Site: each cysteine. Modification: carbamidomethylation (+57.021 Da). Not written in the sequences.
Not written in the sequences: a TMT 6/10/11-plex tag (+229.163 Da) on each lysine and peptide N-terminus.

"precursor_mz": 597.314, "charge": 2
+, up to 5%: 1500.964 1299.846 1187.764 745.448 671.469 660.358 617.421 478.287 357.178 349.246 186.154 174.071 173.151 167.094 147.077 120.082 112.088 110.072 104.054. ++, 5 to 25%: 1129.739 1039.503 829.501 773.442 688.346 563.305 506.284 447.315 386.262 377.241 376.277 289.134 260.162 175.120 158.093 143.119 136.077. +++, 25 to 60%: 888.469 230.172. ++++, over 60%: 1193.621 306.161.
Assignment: FEGPLDMR (confident, 99%)
Chemical formula: C50[13C]4H85N12[15N]O15S
Calculated mass: 1192.6113 Da
Share of listed intensity explained: 73%
Backbone bonds with an ion: 7 of 7
Source protein: Ribosomal RNA small subunit methyltransferase H (rsmH, Q0K6L6)
Measured neutral mass: 1192.613 Da
Order not fixed by the main ion series: none
Annotation:
y1+	175.120
y2+	306.161
y6+	688.346
b1+	377.241
b2+	506.284
b3+	563.305
b4+	660.358
b5+	773.442
b6+	888.469
y1-NH3+	158.093
y2-NH3+	289.134
a1+	349.246
a2+	478.287
a5+	745.448
precursor+	1193.621
M immonium	104.054
R-NH3 immonium	112.088
F immonium	120.082
tag ion	230.172

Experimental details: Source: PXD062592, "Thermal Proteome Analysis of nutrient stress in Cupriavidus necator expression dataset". Source species: Cupriavidus necator H16. Recorded for this sample: strain: H16; material: cells. The digestion used trypsin. The data come from Q Exactive. The peak lists were processed by MaxQuant, which moves fragments of known charge to their 1+ m/z.